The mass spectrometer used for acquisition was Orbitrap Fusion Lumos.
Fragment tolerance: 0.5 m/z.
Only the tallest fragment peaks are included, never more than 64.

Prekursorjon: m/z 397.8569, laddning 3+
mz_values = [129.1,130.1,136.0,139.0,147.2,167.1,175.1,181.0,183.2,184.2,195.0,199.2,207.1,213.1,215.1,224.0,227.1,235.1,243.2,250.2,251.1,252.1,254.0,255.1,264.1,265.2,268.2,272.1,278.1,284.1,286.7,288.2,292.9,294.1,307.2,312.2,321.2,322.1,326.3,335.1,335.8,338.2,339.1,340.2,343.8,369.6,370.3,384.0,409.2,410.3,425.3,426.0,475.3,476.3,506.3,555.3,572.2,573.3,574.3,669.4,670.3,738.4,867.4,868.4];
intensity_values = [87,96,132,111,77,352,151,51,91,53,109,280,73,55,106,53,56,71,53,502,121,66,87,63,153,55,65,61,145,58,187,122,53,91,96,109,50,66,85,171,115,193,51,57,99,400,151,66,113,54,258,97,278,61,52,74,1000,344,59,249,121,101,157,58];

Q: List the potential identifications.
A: IIES(ph)PPHRY
Match confidence: 99%

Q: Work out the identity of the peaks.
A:
136.0 imm(Y)
199.2 a2
213.1 b4-98^2
227.1 b2
286.7 y4^2
321.2 y2-17
335.1 y5^2
338.2 y2
369.6 y6-98^2
425.3 b4-98
475.3 y3
476.3 y3 13C
572.2 y4
573.3 y4 13C
669.4 y5
670.3 y5 13C
738.4 y6-98
867.4 y7-98
868.4 y7-98 13C

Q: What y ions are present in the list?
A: y2, y3, y4 and y5.

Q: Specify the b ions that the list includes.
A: b2.

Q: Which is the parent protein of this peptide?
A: Calsyntenin-3 (Clstn3, Q99JH7), residues 948 to 956.

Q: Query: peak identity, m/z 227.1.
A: Peak at m/z 227.1, assigned b2: the first 2 residues (II), charge 1+.